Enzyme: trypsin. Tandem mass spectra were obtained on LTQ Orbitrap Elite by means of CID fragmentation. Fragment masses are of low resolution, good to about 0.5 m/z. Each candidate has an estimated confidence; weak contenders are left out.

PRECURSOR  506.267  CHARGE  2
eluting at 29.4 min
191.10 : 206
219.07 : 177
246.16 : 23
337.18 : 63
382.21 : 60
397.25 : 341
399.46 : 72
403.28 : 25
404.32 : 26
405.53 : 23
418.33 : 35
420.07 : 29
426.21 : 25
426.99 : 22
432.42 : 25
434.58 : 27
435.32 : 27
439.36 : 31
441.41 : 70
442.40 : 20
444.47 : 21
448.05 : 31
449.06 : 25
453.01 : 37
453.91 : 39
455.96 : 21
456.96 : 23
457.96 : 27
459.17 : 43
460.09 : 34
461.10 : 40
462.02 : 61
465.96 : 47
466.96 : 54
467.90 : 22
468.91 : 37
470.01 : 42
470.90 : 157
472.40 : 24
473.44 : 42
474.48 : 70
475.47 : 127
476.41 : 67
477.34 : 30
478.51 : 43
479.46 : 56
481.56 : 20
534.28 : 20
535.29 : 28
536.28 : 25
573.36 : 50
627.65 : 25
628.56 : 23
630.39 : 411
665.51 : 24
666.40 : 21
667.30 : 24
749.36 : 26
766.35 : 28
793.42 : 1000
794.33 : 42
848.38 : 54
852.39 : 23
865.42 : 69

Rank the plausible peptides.
AFYGNNVVK
Certainty: near certain, 99%

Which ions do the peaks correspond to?
191.10 a2, 219.07 b2, 246.16 y2, 382.21 b3, 397.25 y7(2+), 470.90 y8(2+), 535.29 b5-18, 573.36 y5, 630.39 y6, 667.30 b6, 749.36 b7-17, 766.35 b7, 793.42 y7, 794.33 y7 iso1, 848.38 b8-17, 865.42 b8

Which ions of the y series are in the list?
y2, y5, y6, y7 and y8.

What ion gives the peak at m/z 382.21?
m/z 382.21: b3, the first 3 residues (AFY), charge 1+.

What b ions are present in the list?
b2, b3, b6, b7 and b8.